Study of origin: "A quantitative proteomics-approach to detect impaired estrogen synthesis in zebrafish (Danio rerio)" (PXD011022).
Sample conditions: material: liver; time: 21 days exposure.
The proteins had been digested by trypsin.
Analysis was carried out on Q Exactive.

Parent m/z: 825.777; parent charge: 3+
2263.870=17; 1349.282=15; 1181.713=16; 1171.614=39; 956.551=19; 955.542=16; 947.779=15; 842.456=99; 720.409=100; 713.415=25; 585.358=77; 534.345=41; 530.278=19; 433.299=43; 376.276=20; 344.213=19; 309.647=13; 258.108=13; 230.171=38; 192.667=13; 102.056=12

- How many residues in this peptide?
  Peptide length = 18 residues.

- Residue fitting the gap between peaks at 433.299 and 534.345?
  The gap comes to 101.046. The residue that fits is threonine (T), residue mass 101.048.

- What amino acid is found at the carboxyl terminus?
  K, lysine.

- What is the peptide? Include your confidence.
  (tmt)-NLQQEITDLTEQLGETGK(tmt) (very high)

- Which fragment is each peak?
  102.06 is imm. E; 230.17 is cleaved tag; 258.11 is int QE; 344.21 is b1+; 376.28 is y1+; 433.30 is y2+; 534.35 is y3+; 585.36 is b3+; 713.42 is b4+; 720.41 is y5+; 842.46 is b5+; 955.54 is b6+; 956.55 is b6+ isotope; 1171.61 is b8+